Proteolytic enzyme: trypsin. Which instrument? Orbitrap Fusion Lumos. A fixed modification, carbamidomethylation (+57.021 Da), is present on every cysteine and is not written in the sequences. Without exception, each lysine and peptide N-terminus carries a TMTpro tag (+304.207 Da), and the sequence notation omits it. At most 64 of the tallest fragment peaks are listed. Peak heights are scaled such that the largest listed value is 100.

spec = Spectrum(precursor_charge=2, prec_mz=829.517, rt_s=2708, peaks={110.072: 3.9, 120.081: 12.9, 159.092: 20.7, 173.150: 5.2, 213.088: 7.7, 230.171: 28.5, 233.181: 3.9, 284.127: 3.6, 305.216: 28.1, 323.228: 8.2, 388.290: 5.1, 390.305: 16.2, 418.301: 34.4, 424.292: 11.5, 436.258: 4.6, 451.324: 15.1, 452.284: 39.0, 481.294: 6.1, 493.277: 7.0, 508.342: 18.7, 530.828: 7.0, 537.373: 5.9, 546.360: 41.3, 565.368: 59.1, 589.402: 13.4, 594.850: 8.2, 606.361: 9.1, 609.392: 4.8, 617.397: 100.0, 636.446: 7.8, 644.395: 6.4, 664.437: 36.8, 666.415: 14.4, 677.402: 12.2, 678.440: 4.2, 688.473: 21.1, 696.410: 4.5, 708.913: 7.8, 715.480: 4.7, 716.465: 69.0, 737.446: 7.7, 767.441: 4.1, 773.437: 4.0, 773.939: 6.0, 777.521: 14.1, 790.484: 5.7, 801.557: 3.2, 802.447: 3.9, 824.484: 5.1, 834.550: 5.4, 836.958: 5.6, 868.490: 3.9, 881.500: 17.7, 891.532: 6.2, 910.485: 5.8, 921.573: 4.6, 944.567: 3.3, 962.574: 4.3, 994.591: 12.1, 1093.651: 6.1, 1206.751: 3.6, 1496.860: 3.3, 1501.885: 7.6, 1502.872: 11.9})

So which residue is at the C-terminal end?
K, that is, lysine.

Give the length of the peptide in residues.
11 residues.

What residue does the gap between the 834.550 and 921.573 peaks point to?
The distance between the peaks is 87.023, which fits the residue mass of serine (S), 87.032.

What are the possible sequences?
FLVIGSAGTGK
Estimated confidence: 0.99
Also possible: nothing close

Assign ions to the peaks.
ion	m/z
b2	565.368
b1	452.284
b3	664.437
intact tag	305.216
y2	508.342
y7	881.500
y1	451.324
y4	666.415
b4	777.521
Imm-F	120.081
y8	994.591
a1	424.292
a3	636.446
y5	737.446
y9	1093.651
a2	537.373
b5	834.550
y6	824.484
y3	609.392
b6	921.573
y10	1206.751
Probable co-eluting peptide: MGLALTAMNK/2 at m/z 829.48, with b2 493.277, b3 606.361, b4 677.402, y3 696.410, y4 767.441, b5 790.484, y5 868.490, b6 891.532, b7 962.574